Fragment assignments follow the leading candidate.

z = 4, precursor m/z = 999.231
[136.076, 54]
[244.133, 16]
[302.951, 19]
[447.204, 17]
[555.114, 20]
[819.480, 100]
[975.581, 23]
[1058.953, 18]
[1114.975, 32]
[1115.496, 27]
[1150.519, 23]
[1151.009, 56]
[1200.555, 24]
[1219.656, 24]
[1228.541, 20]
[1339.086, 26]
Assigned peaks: 819.480 = y6, 975.581 = y8 +GV, 1219.656 = y10 +ED, 244.133 = b3 +SGV, 1114.975 = b21(2+), 1150.519 = b22(2+) +A, 1228.541 = b24(2+) +VG, 447.204 = int PYW, 136.076 = immonium Y
Interpretation: SGVYTDSHC(cam)GSTPMDVNHAVLAVGYGVEDGVPYWLIK
Match probability: 0.60
Next best: something unlisted, probability 0.40
Measured neutral mass: 3992.895 Da

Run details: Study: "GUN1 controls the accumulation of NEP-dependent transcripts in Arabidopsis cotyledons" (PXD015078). Taxonomy: Arabidopsis thaliana. Experimental condition: strain: Col-0; genotype: wild type; material: seedlings (cotyledons); treatment: lincomycin; time: 6 days after sowing; extract: soluble protein fraction. The digesting enzyme was trypsin. Data were collected on Q Exactive.